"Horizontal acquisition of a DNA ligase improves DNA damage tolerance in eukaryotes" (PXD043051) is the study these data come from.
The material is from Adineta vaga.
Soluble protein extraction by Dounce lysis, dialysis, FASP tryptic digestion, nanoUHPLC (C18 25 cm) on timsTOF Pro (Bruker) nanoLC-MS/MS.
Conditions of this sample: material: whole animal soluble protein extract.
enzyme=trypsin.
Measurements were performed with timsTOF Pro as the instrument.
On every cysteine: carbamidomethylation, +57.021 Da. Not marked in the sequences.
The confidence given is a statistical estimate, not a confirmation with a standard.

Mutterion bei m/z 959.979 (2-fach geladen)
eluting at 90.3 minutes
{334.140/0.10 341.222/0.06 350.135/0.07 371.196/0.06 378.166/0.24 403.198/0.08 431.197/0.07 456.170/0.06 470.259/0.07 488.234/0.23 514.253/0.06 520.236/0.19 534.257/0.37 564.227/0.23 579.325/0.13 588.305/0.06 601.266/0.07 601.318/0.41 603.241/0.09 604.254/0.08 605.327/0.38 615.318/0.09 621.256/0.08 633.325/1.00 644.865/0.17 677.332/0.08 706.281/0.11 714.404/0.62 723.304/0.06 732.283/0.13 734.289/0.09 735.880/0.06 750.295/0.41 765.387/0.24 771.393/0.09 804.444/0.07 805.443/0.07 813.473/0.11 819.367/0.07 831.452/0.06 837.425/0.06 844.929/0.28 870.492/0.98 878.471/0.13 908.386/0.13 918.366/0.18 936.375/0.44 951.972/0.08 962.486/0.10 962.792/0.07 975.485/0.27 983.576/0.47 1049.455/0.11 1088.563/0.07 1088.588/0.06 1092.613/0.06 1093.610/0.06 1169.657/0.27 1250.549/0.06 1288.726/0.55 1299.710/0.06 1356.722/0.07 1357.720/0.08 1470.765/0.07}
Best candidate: TEFADGEWIGVILDEPK
Confidence: 99%
Chemical formula: C88H131N19O29 | Theoretical neutral mass: 1917.9360 Da | Cleavages seen: 12 of 16 | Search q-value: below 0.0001 | Residues whose order the peaks leave open: T1-E2, D14-K17
Assignments:
- FAD internal, 334.140
- b3, 378.166
- b4-H2O, 431.197
- y4, 488.234
- b5, 564.227
- y5, 601.318
- b6-H2O, 603.241
- b6, 621.256
- y6, 714.404
- b7-H2O, 732.283
- y13++, 735.880
- b7, 750.295
- y14++, 771.393
- y7, 813.473
- y15++, 844.929
- y8, 870.492
- b8-H2O, 918.366
- b8, 936.375
- y9, 983.576
- b9, 1049.455
- y10, 1169.657
- y13, 1470.765